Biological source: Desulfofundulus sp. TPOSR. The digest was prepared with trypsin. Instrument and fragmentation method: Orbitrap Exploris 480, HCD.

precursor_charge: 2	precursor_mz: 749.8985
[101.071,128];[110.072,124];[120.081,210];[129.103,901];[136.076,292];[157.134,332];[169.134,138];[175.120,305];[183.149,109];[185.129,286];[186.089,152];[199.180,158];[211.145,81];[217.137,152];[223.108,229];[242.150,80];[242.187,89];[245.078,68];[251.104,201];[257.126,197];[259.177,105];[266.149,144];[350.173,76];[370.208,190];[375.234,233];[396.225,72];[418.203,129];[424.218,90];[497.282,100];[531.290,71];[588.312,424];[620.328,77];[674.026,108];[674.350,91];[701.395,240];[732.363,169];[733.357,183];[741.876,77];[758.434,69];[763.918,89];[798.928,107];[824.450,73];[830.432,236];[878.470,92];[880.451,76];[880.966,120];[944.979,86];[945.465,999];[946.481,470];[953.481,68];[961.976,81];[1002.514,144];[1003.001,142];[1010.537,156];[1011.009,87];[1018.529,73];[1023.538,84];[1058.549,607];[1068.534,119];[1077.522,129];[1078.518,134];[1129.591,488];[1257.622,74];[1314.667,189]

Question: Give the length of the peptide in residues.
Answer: A total of 14 residues.

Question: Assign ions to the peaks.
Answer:
- imm Q, 101.071
- a2, 157.134
- y1, 175.120
- b2, 185.129
- int(GQ), 186.089
- b3, 242.150
- int(DE), 245.078
- int(GQA), 257.126
- b4, 370.208
- y3, 418.203
- b5-NH3, 424.218
- y4, 531.290
- y5, 588.312
- y11-H2O++, 620.328
- y6, 701.395
- y7, 830.432
- y8, 945.465
- y9, 1058.549
- y10, 1129.591
- y12, 1314.667

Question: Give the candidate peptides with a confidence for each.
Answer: ALGQAIDELGIQDR
Confidence: 99%
Competing matches: none

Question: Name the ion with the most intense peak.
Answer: The signal at m/z 945.465 is annotated y8: the last 8 residues (DELGIQDR), charge 1+.

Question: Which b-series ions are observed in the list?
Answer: b2, b3 and b4.